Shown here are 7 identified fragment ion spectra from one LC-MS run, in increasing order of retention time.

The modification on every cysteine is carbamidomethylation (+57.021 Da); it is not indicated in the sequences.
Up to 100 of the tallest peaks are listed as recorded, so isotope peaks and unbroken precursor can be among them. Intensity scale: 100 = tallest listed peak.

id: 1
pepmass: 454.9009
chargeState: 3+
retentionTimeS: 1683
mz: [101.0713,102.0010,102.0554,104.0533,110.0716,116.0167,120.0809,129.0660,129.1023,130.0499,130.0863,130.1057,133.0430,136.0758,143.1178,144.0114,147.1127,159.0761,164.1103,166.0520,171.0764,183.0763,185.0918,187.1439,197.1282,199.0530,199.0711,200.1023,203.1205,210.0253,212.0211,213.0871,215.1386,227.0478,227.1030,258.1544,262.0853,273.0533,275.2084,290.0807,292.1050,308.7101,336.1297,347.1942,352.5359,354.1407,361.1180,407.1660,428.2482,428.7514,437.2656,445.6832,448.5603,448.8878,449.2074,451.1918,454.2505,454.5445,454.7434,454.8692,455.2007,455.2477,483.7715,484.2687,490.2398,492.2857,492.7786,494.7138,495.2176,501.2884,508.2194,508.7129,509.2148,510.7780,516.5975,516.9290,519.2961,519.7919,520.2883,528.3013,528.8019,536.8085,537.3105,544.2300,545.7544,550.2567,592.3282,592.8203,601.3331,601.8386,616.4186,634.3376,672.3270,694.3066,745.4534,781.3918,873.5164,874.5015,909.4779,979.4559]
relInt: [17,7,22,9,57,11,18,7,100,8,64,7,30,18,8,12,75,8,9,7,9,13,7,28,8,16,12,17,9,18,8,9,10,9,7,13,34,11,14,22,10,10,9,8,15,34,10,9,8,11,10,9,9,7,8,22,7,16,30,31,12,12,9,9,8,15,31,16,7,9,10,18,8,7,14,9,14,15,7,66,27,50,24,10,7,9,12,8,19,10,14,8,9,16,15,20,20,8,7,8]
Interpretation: CEAQQELRTVK at M+1
How sure: 0.99
Competing matches: none in contention
Chemical formula: C55H96N18O20S
Theoretical neutral mass: 1360.6769 Da
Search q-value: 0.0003
Matched peaks:
101.0713 imm Q
102.0554 imm E
129.1023 y1-H2O+
130.0863 y1-NH3+
130.1057 y1-H2O+ M+1
133.0430 a1+
147.1127 y1+
262.0853 a2+
290.0807 b2+
308.7101 y5++
361.1180 b3+
428.7514 y7-NH3++
437.2656 y7++
448.5603 precursor-H2O+++
448.8878 precursor-NH3+++
492.2857 y8-H2O++
492.7786 y8-NH3++
501.2884 y8++
528.3013 y9-NH3++
528.8019 y9-NH3++ M+1
536.8085 y9++
537.3105 y9++ M+1
592.3282 y10-H2O++
592.8203 y10-NH3++
601.3331 y10++
601.8386 y10++ M+1
616.4186 y5+
745.4534 y6+
873.5164 y7+

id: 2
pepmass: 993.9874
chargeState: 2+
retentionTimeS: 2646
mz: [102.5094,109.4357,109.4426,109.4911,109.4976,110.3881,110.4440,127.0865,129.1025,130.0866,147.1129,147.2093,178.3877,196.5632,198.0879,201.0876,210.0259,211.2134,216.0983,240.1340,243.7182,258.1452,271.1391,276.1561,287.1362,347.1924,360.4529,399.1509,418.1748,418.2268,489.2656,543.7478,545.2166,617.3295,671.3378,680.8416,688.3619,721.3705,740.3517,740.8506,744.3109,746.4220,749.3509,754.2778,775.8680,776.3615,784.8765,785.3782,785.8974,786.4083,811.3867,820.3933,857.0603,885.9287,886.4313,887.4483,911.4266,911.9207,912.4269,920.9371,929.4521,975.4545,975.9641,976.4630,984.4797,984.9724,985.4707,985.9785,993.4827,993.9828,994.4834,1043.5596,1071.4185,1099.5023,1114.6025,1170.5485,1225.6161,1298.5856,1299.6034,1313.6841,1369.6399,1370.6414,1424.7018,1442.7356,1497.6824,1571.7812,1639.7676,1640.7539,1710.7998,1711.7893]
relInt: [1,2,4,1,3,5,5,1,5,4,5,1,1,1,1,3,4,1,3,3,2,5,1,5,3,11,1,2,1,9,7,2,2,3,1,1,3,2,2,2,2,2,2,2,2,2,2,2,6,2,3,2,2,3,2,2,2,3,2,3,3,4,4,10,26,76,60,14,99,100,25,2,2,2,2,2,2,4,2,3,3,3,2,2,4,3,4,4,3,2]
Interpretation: QSAEEQAQARAQAQAAAEK at M+1
How sure: 0.99
Competing matches: none in contention
Chemical formula: C79H132N28O32
Theoretical neutral mass: 1984.9562 Da
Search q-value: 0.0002
Matched peaks:
129.1025 y1-H2O+
130.0866 y1-NH3+
147.1129 y1+
198.0879 b2-H2O+
201.0876 internal AE
216.0983 b2+
258.1452 y2-H2O+
271.1391 internal AQA
276.1561 y2+
287.1362 b3+
347.1924 y3+
399.1509 b4-NH3+
418.2268 y4+
489.2656 y5+
545.2166 b5+
617.3295 y6+
671.3378 y7-NH3+
688.3619 y7+
721.3705 y14++
740.3517 b14-H2O++
740.8506 b14-H2O++ M+1
744.3109 b7+
749.3509 b14++
775.8680 b15-H2O++
776.3615 b15-NH3++
784.8765 b15++
785.3782 b15++ M+1
785.8974 y15++
811.3867 b16-H2O++
820.3933 b16++
885.9287 y17++
886.4313 y17++ M+1
887.4483 y9+
911.4266 b18-H2O++
911.9207 b18-NH3++
912.4269 b18-NH3++ M+1
920.9371 y18-NH3++
929.4521 y18++
984.4797 precursor-H2O++
984.9724 precursor-NH3++
985.4707 precursor-NH3++ M+1
985.9785 precursor-NH3++ M+2
993.4827 precursor++
993.9828 precursor++ M+1
994.4834 precursor++ M+2
1043.5596 y10+
1099.5023 b10+
1114.6025 y11+
1170.5485 b11+
1225.6161 y12-NH3+
1298.5856 b12+
1313.6841 y13+
1369.6399 b13+
1370.6414 b13+ M+1
1424.7018 y14-NH3+
1497.6824 b14+
1639.7676 b16+
1710.7998 b17+
1711.7893 b17+ M+1

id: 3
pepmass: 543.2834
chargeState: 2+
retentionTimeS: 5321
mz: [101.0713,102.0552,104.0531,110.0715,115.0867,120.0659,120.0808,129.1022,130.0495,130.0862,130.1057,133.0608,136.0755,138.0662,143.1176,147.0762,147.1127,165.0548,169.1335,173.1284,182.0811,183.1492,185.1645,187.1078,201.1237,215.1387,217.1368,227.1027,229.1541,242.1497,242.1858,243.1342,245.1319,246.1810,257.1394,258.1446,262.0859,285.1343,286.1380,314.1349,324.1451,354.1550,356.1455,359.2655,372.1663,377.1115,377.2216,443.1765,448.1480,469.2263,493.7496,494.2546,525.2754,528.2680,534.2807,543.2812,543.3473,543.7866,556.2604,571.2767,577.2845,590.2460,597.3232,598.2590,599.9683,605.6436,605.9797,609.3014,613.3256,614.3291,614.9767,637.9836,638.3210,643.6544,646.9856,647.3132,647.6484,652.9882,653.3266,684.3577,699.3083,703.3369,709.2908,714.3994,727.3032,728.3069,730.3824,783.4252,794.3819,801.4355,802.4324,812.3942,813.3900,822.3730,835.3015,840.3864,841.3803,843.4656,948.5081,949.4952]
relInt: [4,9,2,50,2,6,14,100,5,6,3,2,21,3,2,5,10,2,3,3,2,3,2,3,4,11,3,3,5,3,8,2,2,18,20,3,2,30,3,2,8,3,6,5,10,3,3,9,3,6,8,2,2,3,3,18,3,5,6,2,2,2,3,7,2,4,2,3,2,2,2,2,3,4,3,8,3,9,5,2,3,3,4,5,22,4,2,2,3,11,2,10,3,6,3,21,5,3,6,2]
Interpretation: HFSPEELKV
How sure: 0.99
Competing matches: none in contention
Chemical formula: C50H76N12O15
Theoretical neutral mass: 1084.5553 Da
Precursor mass error: -2.8 ppm
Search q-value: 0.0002
Matched peaks:
102.0552 imm E
110.0715 imm H
120.0808 imm F
229.1541 y2-NH3+
246.1810 y2+
257.1394 a2+
258.1446 a2+ M+1
285.1343 b2+
286.1380 b2+ M+1
314.1349 internal SPE
354.1550 b3-H2O+
356.1455 internal PEE
359.2655 y3+
372.1663 b3+
443.1765 internal SPEE
469.2263 internal PEEL
534.2807 precursor-H2O++
543.2812 precursor++
543.7866 precursor++ M+1
597.3232 internal PEELK
598.2590 b5+
699.3083 a6+
709.2908 b6-H2O+
714.3994 y6+
727.3032 b6+
728.3069 b6+ M+1
783.4252 y7-H2O+
801.4355 y7+
802.4324 y7+ M+1
812.3942 a7+
822.3730 b7-H2O+
840.3864 b7+
948.5081 y8+

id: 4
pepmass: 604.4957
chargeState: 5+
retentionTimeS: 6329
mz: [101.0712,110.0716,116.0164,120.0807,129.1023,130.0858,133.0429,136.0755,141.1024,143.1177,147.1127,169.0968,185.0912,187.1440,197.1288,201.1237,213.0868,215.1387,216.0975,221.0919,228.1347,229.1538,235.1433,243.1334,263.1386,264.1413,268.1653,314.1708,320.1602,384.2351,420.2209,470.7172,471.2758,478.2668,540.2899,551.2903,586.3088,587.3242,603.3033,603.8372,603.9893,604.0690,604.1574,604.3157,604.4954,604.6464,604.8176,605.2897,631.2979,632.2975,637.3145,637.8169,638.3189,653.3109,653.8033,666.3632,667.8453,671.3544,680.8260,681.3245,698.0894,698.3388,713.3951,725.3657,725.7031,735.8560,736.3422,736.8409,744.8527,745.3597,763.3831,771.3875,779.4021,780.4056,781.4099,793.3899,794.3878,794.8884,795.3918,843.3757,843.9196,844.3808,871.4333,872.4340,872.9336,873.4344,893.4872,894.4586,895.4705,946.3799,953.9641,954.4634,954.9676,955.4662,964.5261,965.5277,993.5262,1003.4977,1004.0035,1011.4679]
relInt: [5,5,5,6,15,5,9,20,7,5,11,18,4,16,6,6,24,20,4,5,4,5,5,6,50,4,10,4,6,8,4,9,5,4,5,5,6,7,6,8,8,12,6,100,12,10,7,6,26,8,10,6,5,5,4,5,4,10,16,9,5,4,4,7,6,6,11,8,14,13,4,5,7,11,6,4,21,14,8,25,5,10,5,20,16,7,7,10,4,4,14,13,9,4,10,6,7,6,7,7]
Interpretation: RVQSCPDPAVYGVVQSGDHIGRTCMVK at M+2
How sure: 0.99
Competing matches: none in contention
Chemical formula: C126H206N40O40S3
Theoretical neutral mass: 3015.4477 Da
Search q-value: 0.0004
Matched peaks:
101.0712 imm Q
110.0716 imm H
120.0807 b2-NH3++
129.1023 y1-H2O+
130.0858 y1-NH3+
133.0429 imm C(cam)
136.0755 imm Y
147.1127 y1+
229.1538 y2-NH3+
268.1653 internal PAV
320.1602 internal VYG
384.2351 b3+
470.7172 b8++
471.2758 b4+
551.2903 y9++
603.3033 a5+
631.2979 b5+
632.2975 b5+ M+1
637.3145 b11++
637.8169 b11++ M+1
638.3189 b11++ M+2
680.8260 y12++
681.3245 y12++ M+1
725.3657 y20+++
725.7031 y20+++ M+1
735.8560 y13-H2O++
736.3422 y13-NH3++
736.8409 y13-NH3++ M+1
744.8527 y13++
745.3597 y13++ M+1
794.3878 y6+
795.3918 y6+ M+1
843.3757 b7+
843.9196 y15++
844.3808 b7+ M+1
872.4340 b16++
872.9336 b16++ M+1
873.4344 b16++ M+2
953.9641 y17++
954.4634 y17++ M+1
954.9676 y17++ M+2
955.4662 y17++ M+3
1003.4977 y18++
1004.0035 y18++ M+1
1011.4679 b9+

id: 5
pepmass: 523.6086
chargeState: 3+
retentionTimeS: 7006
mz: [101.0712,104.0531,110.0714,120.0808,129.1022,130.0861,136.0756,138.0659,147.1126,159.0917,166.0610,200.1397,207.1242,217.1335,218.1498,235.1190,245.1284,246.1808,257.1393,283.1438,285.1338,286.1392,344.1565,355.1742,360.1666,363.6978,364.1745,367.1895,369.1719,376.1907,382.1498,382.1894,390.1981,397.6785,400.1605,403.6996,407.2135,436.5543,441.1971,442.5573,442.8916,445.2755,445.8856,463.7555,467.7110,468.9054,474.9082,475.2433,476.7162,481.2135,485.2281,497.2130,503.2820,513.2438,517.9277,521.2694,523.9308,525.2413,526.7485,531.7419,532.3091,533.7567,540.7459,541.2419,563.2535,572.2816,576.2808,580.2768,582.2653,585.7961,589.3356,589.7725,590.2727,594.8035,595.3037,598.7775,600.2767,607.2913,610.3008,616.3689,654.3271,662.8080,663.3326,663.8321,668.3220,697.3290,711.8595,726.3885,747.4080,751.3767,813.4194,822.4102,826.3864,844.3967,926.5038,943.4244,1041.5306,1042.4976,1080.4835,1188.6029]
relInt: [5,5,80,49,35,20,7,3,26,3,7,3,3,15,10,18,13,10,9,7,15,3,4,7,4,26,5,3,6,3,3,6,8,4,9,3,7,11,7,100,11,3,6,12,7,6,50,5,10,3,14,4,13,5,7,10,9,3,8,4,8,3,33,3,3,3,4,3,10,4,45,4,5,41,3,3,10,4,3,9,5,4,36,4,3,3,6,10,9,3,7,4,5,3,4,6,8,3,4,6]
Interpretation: FYKPNTAMLLGDAK
How sure: 0.90
Competing matches: none in contention
Chemical formula: C72H113N17O20S
Theoretical neutral mass: 1567.8069 Da
Precursor mass error: -1.8 ppm
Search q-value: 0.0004
Matched peaks:
104.0531 imm M
120.0808 imm F
129.1022 y1-H2O+
130.0861 y1-NH3+
136.0756 imm Y
147.1126 y1+
200.1397 y2-H2O+
218.1498 y2+
283.1438 a2+
367.1895 b6-H2O++
376.1907 b6++
390.1981 y4+
503.2820 y5+
517.9277 precursor-NH3+++
616.3689 y6+
711.8595 b13++
747.4080 y7+
751.3767 b6+
822.4102 b7+

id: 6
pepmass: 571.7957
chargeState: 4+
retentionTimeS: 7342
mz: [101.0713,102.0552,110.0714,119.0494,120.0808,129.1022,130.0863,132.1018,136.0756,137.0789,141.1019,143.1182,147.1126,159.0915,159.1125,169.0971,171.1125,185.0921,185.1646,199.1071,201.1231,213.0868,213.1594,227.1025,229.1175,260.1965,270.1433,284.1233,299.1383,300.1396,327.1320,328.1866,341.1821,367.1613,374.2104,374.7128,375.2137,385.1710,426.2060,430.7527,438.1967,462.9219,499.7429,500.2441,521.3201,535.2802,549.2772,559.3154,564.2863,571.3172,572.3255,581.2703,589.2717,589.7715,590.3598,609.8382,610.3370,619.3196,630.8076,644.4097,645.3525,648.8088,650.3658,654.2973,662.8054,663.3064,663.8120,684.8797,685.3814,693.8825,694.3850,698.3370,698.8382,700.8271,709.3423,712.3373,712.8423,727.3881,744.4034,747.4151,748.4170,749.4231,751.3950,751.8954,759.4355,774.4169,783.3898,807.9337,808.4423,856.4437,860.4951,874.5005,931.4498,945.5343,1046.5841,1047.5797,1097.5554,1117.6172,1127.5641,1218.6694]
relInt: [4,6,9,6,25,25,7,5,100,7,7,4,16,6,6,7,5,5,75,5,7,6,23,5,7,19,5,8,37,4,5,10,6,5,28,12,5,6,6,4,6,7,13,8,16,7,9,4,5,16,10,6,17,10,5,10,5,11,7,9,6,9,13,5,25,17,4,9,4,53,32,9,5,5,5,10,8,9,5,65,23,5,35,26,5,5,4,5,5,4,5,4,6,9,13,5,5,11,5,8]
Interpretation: YYNSDVHRAAFVLPEFARK at M+1
How sure: 0.99
Competing matches: none in contention
Chemical formula: C106H155N29O28
Theoretical neutral mass: 2282.1596 Da
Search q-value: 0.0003
Matched peaks:
102.0552 imm E
110.0714 imm H
120.0808 imm F
129.1022 y1-H2O+
130.0863 y1-NH3+
136.0756 imm Y
137.0789 imm Y M+1
147.1126 y1+
299.1383 a2+
300.1396 a2+ M+1
327.1320 b2+
374.2104 y6++
374.7128 y6++ M+1
375.2137 internal FAR
430.7527 y7++
521.3201 y4+
589.2717 b10++
589.7715 b10++ M+1
650.3658 y5+
654.2973 b11-NH3++
662.8054 b11++
663.3064 b11++ M+1
663.8120 b11++ M+2
712.3373 b12++
712.8423 b12++ M+1
747.4151 y6+
748.4170 y6+ M+1
749.4231 y6+ M+2
860.4951 y7+

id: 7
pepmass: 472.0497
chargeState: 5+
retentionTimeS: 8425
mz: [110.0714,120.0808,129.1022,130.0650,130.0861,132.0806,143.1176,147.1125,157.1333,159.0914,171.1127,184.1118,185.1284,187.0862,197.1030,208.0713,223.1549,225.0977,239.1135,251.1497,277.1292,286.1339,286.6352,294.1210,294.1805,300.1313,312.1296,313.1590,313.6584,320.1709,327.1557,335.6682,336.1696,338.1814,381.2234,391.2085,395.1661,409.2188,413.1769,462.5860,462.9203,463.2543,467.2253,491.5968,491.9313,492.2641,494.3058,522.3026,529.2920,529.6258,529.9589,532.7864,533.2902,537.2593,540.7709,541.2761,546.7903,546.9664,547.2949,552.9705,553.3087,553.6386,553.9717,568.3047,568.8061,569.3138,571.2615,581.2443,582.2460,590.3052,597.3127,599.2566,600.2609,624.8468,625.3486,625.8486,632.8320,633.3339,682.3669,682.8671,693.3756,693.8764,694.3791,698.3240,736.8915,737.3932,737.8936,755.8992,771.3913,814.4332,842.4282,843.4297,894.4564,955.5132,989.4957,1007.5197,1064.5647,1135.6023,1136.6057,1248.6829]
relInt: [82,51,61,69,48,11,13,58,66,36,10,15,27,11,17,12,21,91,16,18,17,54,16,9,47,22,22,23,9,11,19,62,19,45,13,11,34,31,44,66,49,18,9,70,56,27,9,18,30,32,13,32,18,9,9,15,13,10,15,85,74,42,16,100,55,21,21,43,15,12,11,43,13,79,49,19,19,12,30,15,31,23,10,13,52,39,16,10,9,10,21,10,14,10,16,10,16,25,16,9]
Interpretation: SSHTWVALSHIAGLCNRAVFK at M+2
How sure: 0.98
Competing matches: none in contention
Chemical formula: C105H164N32O28S
Theoretical neutral mass: 2353.2114 Da
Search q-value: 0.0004
Matched peaks:
110.0714 imm H
120.0808 imm F
129.1022 y1-H2O+
130.0861 y1-NH3+
143.1176 internal VA-CO
147.1125 y1+
157.1333 internal AL-CO
159.0914 imm W
171.1127 internal VA
185.1284 internal AL
197.1030 internal SH-CO
223.1549 internal HI-CO
225.0977 internal SH
239.1135 internal HT
251.1497 internal HI
294.1210 b3-H2O+
294.1805 y2+
300.1313 b5++
312.1296 b3+
320.1709 internal LSH-H2O
338.1814 internal LSH
395.1661 b4-H2O+
409.2188 internal ALSH
413.1769 b4+
462.5860 y12+++
462.9203 y12+++ M+1
463.2543 y12+++ M+2
491.5968 y13+++
491.9313 y13+++ M+1
492.2641 y13+++ M+2
529.2920 y14+++
529.6258 y14+++ M+1
529.9589 y14+++ M+2
532.7864 y9++
533.2902 y9++ M+1
552.9705 y15+++
553.3087 y15+++ M+1
553.6386 y15+++ M+2
553.9717 y15+++ M+3
568.3047 y10++
568.8061 y10++ M+1
571.2615 a5+
581.2443 b5-H2O+
582.2460 b5-H2O+ M+1
599.2566 b5+
600.2609 b5+ M+1
624.8468 y11++
625.3486 y11++ M+1
625.8486 y11++ M+2
693.3756 y12++
693.8764 y12++ M+1
694.3791 y12++ M+2
698.3240 b6+
736.8915 y13++
737.3932 y13++ M+1
737.8936 y13++ M+2
894.4564 y7+
1064.5647 y9+
1135.6023 y10+
1136.6057 y10+ M+1
1248.6829 y11+

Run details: Taxon: Homo sapiens. Sample conditions: material: brain; extract: sarkosyl-insoluble fraction; method: label-free LC-MS/MS, Q Exactive Plus. The peptides result from digestion with trypsin. The data were collected using HCD fragmentation.